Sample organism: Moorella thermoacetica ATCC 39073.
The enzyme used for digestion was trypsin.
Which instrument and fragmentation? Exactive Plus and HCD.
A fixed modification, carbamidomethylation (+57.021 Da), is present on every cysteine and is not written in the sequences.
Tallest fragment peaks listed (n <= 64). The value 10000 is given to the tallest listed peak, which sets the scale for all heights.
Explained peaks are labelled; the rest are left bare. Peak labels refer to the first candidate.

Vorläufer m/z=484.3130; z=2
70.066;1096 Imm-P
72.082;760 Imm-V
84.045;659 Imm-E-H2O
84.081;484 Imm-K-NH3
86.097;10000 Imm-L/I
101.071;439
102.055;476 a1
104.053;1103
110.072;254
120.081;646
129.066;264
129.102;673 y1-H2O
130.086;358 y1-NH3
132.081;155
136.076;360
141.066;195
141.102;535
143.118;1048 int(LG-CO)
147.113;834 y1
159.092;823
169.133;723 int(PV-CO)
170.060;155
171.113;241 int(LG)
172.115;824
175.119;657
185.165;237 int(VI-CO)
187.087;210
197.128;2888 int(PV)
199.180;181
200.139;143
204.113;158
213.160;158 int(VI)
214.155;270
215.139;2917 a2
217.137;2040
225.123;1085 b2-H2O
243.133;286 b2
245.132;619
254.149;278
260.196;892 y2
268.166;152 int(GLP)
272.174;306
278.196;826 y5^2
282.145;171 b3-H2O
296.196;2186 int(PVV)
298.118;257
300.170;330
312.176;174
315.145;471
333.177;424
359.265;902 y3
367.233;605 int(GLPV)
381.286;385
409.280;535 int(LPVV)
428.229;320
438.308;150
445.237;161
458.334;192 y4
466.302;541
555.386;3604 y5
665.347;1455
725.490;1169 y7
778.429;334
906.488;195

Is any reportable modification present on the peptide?
None to report.

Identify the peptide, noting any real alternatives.
  ELGLPVVIK - very high, 99%

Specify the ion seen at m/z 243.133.
The identity of the m/z 243.133 peak is b2: the first 2 residues (EL), charge 1+.

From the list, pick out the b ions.
b2.

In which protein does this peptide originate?
D-alanine--D-alanine ligase (ddl, Q2RJD5), residues 134 to 142 (shared; other genes: 1).

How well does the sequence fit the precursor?
Taking 484.3130 as the calculated m/z, the error equals +0.1 ppm.